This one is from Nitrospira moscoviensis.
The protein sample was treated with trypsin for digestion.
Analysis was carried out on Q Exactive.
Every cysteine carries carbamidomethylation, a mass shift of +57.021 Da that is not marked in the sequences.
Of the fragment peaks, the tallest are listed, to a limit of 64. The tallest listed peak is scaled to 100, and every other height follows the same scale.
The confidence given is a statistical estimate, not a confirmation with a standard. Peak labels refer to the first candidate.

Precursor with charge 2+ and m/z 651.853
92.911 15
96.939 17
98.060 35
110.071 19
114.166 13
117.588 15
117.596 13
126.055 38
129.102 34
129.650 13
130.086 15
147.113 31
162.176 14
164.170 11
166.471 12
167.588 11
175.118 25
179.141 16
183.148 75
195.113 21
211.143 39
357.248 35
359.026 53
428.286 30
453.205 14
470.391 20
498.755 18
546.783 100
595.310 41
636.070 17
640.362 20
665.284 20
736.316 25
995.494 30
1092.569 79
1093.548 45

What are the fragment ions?
ion	m/z
y1-H2O	129.102
y1-NH3	130.086
y1	147.113
a2	183.148
int(PP)	195.113
b2	211.143
y3	357.248
y4	428.286
int(PPSGN)	453.205
y11 2+	546.783
y12 2+	595.310
y6	640.362
y11	1092.569

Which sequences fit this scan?
IPPPSGNPDAPLK (very strong, 99%)